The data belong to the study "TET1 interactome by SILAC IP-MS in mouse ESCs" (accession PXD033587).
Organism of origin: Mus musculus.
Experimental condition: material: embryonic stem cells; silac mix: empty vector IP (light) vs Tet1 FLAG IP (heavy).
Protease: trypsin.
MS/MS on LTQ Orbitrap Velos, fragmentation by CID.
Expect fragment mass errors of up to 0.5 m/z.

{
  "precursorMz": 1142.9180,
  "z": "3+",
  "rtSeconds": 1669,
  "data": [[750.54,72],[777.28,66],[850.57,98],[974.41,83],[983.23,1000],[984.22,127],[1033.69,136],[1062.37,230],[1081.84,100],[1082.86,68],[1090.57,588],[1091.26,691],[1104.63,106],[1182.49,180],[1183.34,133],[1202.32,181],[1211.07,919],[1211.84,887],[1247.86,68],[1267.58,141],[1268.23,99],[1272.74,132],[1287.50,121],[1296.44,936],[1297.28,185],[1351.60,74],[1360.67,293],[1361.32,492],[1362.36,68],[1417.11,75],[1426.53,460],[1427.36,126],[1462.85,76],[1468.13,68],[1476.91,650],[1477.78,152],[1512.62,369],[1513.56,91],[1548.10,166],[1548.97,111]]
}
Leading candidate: FGQAATMEGIGAIGGTPPAFNR(+10)PAPGAEFAPNK(+8)R(+10) [0.99]
Error: +0.7 ppm
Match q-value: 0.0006
Protein match: Non-POU domain-containing octamer-binding protein (Nono, Q99K48)
Position in protein: 437-470
Residues whose order the peaks leave open: F1-Q3, I10-G11, A12-I13, P17-A19, N21-R22, P23-A24, P25-E28, F29-R34
Explained peaks: 983.23 y18++ | 1296.44 y26++ | 1211.07 y24++ or b25++ | 1476.91 y29++ | 1090.57 y21++ | 1426.53 y28++ | 1512.62 y30++ | 1360.67 y27++ | 1062.37 y20++ | 1182.49 y23++ | 1548.10 y31++ | 1267.58 y25++ | 1033.69 y19++ | 1272.74 y12+ | 1104.63 y10+ | 1081.84 b33+++ or y21-H2O++ | 850.57 y15++ | 1462.85 b16+ | 1417.11 y28-H2O++ | 1351.60 y27-H2O++ | 750.54 y6+ | 777.28 y14++